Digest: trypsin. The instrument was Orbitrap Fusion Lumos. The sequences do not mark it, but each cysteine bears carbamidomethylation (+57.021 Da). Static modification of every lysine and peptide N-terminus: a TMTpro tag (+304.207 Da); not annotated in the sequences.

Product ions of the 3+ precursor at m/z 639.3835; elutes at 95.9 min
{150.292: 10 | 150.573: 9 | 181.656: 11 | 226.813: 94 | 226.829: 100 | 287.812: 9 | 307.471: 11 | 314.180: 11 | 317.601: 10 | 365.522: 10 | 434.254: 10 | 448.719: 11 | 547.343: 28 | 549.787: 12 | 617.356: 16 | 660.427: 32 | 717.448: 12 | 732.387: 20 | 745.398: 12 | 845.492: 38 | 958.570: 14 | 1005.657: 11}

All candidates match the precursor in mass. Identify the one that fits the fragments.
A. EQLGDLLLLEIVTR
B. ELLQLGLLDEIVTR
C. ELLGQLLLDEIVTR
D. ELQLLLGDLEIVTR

C = ELLGQLLLDEIVTR.

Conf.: 0.99
Peak assignments: 434.254 -> b1, 547.343 -> b2, 617.356 -> y5, 660.427 -> b3, 717.448 -> b4, 732.387 -> y6, 845.492 -> b5, 958.570 -> b6